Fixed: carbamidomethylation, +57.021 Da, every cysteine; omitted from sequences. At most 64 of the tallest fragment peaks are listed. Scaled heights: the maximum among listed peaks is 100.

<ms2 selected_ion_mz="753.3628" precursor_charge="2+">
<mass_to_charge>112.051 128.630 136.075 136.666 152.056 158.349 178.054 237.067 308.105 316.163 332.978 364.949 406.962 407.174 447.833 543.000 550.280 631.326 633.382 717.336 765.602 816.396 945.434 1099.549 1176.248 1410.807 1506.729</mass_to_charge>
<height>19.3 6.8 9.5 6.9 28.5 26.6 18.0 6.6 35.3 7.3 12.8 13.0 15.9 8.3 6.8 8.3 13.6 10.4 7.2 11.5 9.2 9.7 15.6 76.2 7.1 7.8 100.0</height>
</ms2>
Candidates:
1. FCVPNKEVMPER: fairly high
Share of listed intensity explained: 29%; Backbone bonds with an ion: 3 of 11; From protein: S-ribosylhomocysteine lyase (luxS, Q8X902); Residues: 40-51; Taxon: Escherichia coli
Marked peaks:
1099.549 → y9
308.105 → b2
550.280 → y9 2+
631.326 → y5
407.174 → b3

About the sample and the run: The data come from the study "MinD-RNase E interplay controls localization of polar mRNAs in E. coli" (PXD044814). Taxon: Escherichia coli. Recorded for this sample: strain: chi1488 (minicell-producing); material: minicells (cell poles); extract: anti-GFP pull-down of MS2-GFP-bound RNA, on-bead tryptic digest. The digestion used trypsin. The instrument was Q Exactive Plus. Charge deconvolution was applied to those fragments whose charge was readable.